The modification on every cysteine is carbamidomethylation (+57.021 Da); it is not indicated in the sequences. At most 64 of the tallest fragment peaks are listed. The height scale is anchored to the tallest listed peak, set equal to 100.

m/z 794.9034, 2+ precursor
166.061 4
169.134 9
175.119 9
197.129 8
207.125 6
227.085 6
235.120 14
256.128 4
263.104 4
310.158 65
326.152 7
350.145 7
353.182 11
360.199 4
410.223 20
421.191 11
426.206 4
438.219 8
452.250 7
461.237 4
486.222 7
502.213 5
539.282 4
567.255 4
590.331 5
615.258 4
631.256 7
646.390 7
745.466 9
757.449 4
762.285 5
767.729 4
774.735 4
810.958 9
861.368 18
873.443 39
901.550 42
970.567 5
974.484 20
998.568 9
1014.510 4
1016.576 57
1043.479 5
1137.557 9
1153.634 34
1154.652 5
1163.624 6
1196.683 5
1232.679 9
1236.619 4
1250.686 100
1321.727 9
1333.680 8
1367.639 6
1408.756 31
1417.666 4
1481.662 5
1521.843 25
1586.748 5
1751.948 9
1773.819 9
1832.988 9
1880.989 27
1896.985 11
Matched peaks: 175.119 [y1] | 256.128 [b2] | 353.182 [b3] | 452.250 [b4] | 590.331 [y6] | 873.443 [y9] | 974.484 [y10] | 1137.557 [y11] | 1236.619 [y12] | 1333.680 [y13]
First choice: [+27.9949]-NLPVYTPADSAVASR (low)
Neutral mass: 1587.792 Da

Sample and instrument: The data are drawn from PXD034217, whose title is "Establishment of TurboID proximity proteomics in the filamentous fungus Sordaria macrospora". The sample was taken from Sordaria macrospora. Experimental condition: material: mycelium; medium: Sordaria Westergaard's medium with 50 nM biotin and 40 mg/L arginine; time: 4 days growth; treatment: biotin boost 10 µM, 30 min; extract: biotin affinity purification (Strep-Tactin). The enzyme used for digestion was trypsin. Mass spectrometer: Q Exactive HF. Where isotope peaks gave a fragment's charge, it was converted to its singly charged m/z.